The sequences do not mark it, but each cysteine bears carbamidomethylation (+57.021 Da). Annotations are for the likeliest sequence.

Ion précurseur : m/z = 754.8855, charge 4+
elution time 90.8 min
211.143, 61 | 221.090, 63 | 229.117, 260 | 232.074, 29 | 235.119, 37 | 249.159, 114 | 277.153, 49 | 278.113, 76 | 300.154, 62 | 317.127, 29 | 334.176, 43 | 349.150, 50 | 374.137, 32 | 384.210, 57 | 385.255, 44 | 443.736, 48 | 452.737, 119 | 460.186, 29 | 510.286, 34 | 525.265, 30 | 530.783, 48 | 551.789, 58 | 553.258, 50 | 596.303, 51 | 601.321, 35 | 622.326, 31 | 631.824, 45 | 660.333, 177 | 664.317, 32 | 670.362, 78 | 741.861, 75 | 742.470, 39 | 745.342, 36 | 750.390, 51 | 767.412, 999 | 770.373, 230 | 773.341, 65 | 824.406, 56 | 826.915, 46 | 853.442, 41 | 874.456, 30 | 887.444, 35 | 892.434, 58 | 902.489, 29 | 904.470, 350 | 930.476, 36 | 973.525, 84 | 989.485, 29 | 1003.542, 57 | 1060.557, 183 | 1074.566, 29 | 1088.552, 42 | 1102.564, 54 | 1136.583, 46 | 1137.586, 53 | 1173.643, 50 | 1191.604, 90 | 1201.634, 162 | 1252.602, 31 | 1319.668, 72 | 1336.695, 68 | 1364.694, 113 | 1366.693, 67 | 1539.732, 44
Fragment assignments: y3 +PIR = 385.255 | y6 +GNN = 670.362 | y7 +P = 767.412 | y7++ = 384.210 | y8 +H = 904.470 | y8++ = 452.737 | y9 +V = 1003.542 | y10 +G = 1060.557 | y10++ = 530.783 | y11 +M = 1191.604 | y11++ = 596.303 | y12++ +A = 631.824 | y13 +G = 1319.668 | y13++ = 660.333 | y14++ +Y = 741.861 | y15 +G = 1539.732 | y15++ = 770.373 | y16++ +I = 826.915 | b2 +LD = 229.117 | b3 +A = 300.154 | b4 +C = 460.186 | b7 +YIR = 892.434 | b8 +P = 989.485 | b9 +L = 1102.564 | b9++ = 551.789 | b10 +V = 1201.634 | b10++ = 601.321 | b11 +Y = 1364.694 | y8-NH3 = 887.444 | a9 = 1074.566 | a10 = 1173.643 | a11 = 1336.695 | parent-H2O++++ = 750.390 | PL internal = 211.143 | GY internal = 221.090 | AC internal = 232.074 | HP internal = 235.119 | YI-CO internal = 249.159 | YI internal = 277.153 | GYG internal = 278.113 | GAMG internal = 317.127 | YIG internal = 334.176 | GYGA internal = 349.150
Proposed peptide: LDACYIRPLVYIGYGAMGVHPGNNPIR - 99%
Mods: only the fixed ones
Monoisotopic mass: 3015.5211 Da
Mass error: -2.7 ppm
Cleavages seen: 19 of 26
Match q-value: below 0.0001
Source protein: Branched-chain-amino-acid aminotransferase (ilvE, A0A0K2GA12)
Location: 91-117
Observed mass: 3015.513 Da
Stretches of unproven order: L1-D2, Y5-R7, G22-N24, P25-R27

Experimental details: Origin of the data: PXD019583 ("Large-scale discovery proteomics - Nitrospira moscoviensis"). Material from Nitrospira moscoviensis was analysed. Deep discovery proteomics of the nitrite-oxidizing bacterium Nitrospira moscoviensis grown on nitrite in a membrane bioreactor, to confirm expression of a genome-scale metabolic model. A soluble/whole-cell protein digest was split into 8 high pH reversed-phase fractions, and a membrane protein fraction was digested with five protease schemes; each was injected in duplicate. Recorded for this sample: run type: fraction series; strain: M-1; genome: NZ_CP011801.1; material: cells; medium: NOB mineral salts medium with nitrite; setting: membrane bioreactor, steady state; extract: soluble protein fraction, high pH reversed-phase fractionated; fraction: high pH fraction 8. Proteolysis: trypsin. Acquired on Q Exactive.